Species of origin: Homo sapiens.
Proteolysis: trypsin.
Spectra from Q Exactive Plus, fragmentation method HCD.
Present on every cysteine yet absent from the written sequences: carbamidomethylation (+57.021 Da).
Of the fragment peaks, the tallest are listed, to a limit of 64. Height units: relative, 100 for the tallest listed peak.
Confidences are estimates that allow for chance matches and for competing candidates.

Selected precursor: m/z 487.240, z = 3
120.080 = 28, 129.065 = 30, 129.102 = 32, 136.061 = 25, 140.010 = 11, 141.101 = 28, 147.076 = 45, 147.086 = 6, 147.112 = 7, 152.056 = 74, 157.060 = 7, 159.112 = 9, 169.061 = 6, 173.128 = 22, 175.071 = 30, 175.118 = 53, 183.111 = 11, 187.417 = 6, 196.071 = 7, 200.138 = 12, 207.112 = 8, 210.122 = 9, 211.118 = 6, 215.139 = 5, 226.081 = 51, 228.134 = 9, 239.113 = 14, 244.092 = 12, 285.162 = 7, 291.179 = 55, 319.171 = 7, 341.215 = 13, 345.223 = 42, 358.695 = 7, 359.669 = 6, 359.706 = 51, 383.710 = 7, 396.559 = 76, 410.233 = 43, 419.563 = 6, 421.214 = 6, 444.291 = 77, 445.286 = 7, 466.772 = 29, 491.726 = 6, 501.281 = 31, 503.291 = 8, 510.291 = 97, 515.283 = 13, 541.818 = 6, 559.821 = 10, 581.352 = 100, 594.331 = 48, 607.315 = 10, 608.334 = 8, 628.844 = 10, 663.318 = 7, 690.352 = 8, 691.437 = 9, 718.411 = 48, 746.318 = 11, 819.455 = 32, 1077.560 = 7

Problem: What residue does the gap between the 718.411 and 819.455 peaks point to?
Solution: gap=101.044; residue=threonine (T); residue mass=101.048

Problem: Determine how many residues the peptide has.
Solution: Its length is 13 residues.

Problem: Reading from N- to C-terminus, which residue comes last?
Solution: R (arginine).

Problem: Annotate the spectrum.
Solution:
175.12  y1 +R
345.22  y3 +GL
444.29  y4 +V
581.35  y5 +H
291.18  y5^2
718.41  y6 +H
359.71  y6^2
819.46  y7 +T
410.23  y7^2
466.77  y8^2 +L
510.29  y9^2 +S
559.82  y10^2 +V
175.07  b2 +SS
501.28  y9-H2O^2
594.33  y11-H3PO4^2
157.06  b2-H2O
244.09  b3-H3PO4
147.08  a2
211.12  internal TH-CO
215.14  internal LT
239.11  internal TH

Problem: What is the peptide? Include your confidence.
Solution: SSS[Phospho]VSLTHHVGLR (prob. 0.95)

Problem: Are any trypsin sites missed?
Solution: No missed cleavages.

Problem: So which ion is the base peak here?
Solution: The signal at m/z 581.352 corresponds to y5, namely the last 5 residues (HVGLR), charge 1+.

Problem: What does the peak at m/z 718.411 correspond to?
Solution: Peak m/z 718.411 -> y6: the last 6 residues (HHVGLR), charge 1+.